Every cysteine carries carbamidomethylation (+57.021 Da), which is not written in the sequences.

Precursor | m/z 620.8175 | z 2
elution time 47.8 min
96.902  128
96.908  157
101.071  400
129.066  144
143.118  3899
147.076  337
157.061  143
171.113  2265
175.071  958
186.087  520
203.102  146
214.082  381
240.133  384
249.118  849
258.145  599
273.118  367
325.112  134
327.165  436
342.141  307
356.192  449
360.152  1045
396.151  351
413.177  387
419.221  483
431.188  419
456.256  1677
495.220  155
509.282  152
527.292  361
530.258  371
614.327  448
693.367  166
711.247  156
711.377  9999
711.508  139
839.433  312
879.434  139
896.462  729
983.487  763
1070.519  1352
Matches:
1. AVSSGQPSAPRPS	0.99
Formula: C51H85N17O19; Precursor error: -0.3 ppm; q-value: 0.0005; Specificity: one end was not made by the enzyme
Peaks accounted for: 101.071 imm. Q | 143.118 a2 | 147.076 internal-SS-CO | 157.061 internal-SS-H2O | 171.113 b2 | 175.071 internal-SS | 186.087 internal-GQ | 203.102 y2 | 240.133 b3-H2O | 258.145 b3 | 273.118 internal-SGQ | 327.165 b4-H2O | 356.192 y7^2 | 360.152 internal-SSGQ | 456.256 y4 | 509.282 y5-H2O | 527.292 y5 | 530.258 b6 | 614.327 y6 | 693.367 y7-H2O | 711.377 y7 | 839.433 y8 | 879.434 y9-NH3 | 896.462 y9 | 983.487 y10 | 1070.519 y11

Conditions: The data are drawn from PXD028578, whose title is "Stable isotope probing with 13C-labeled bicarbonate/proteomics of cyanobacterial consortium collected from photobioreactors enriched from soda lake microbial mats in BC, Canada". The specimen is from Phormidium sp. OSCR. Stable isotope probing with 13C-bicarbonate combined with metaproteomics was used to follow carbon transfer from the cyanobacterium Candidatus Phormidium alkaliphilum to heterotrophic members of an alkaliphilic soda-lake consortium. Cultures from a stirred photobioreactor received 2% 13C bicarbonate under a 16:8 h light:dark cycle. Samples were taken initially and at the end of each day and night over two days. Conditions of this sample: material: cell pellet; treatment: 13C-bicarbonate (2% 13C); setting: stirred photobioreactor, 16:8 h light:dark. The enzyme used for digestion was trypsin. Fragmentation by HCD; spectra measured on Q Exactive.